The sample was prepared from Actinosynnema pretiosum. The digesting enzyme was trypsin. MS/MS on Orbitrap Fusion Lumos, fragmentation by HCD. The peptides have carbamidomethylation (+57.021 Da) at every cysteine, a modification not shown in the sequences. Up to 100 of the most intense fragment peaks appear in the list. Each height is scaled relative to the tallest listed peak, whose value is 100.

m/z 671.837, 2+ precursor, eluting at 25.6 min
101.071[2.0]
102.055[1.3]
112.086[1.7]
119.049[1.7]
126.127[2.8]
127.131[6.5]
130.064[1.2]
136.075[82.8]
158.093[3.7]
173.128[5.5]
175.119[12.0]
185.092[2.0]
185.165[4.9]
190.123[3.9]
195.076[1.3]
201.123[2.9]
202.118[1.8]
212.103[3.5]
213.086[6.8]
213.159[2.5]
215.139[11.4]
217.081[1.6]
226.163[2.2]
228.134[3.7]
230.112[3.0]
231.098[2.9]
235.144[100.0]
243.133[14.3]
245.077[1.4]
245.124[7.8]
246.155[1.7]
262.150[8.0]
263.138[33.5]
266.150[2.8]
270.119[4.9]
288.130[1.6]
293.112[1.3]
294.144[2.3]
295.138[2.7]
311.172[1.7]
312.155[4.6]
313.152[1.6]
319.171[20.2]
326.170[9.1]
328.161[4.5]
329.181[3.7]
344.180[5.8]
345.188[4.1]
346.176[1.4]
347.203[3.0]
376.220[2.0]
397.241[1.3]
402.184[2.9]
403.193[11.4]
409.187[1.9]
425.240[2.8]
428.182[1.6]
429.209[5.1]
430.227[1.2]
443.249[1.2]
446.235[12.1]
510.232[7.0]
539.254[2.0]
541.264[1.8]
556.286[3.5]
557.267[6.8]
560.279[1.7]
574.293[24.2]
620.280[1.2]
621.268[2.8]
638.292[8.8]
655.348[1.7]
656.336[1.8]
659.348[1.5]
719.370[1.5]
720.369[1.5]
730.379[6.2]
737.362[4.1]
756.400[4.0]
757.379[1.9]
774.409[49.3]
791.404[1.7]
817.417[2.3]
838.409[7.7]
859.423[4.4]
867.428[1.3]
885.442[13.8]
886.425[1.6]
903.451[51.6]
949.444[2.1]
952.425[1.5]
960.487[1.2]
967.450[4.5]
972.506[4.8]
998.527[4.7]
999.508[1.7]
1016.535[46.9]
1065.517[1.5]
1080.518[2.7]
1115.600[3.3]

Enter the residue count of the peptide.
Its length is 11 residues.

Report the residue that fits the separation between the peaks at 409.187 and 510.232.
Peak-to-peak difference 101.045; matches threonine (T), residue mass 101.048.

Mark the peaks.
m/z 101.07: imm(Q)
m/z 102.06: imm(E)
m/z 112.09: imm(R-NH3)
m/z 136.08: imm(Y)
m/z 158.09: y1-NH3+
m/z 175.12: y1+
m/z 235.14: a2+
m/z 262.15: y2+
m/z 263.14: b2+
m/z 311.17: int. TVQ-H2O
m/z 326.17: int. IET-H2O
m/z 329.18: int. TVQ
m/z 344.18: int. IET
m/z 345.19: y3-CH4SO+
m/z 376.22: b3+
m/z 409.19: y3+
m/z 430.23: int. TVQT
m/z 443.25: int. VIET
m/z 446.24: y4-CH4SO+
m/z 510.23: y4+
m/z 574.29: y5-CH4SO+
m/z 620.28: y5-H2O+
m/z 621.27: y5-NH3+
m/z 638.29: y5+
m/z 737.36: y6+
m/z 774.41: y7-CH4SO+
m/z 838.41: y7+
m/z 903.45: y8-CH4SO+
m/z 949.44: y8-H2O+
m/z 967.45: y8+
m/z 1016.54: y9-CH4SO+
m/z 1115.60: y10-CH4SO+

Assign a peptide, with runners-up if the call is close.
YVIETVQTM[+15.9949]SR
Confidence: very strong
Other candidates: -

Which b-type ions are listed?
b2 and b3.